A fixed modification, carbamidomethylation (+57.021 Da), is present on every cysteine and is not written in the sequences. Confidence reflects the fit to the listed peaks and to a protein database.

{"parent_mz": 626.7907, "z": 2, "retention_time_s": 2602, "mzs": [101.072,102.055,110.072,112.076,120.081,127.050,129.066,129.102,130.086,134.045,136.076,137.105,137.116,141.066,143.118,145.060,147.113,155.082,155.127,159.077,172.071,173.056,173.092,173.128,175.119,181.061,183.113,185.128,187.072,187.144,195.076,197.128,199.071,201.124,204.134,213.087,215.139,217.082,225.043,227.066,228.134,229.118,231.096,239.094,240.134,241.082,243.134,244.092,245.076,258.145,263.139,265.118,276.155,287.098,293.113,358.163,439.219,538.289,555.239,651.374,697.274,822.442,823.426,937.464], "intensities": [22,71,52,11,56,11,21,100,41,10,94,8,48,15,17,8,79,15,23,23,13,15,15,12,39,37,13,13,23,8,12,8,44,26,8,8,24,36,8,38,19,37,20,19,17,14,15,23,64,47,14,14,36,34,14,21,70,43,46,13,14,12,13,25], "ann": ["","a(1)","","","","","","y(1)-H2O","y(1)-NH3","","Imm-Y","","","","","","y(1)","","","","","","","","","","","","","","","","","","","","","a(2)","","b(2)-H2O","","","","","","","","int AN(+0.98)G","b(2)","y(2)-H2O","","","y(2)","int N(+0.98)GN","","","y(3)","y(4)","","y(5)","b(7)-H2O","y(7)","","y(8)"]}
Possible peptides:
1. EDAN(+0.98)GNIVYEK: 0.65
2. EDANGN(+0.98)IVYEK: 0.30
Measured neutral mass: 1251.567 Da

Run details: The biological material was derived from Homo sapiens. Experimental condition: material: breast tumour tissue (FFPE) spiked with super-SILAC mix. enzyme=trypsin. MS/MS fragmentation: HCD.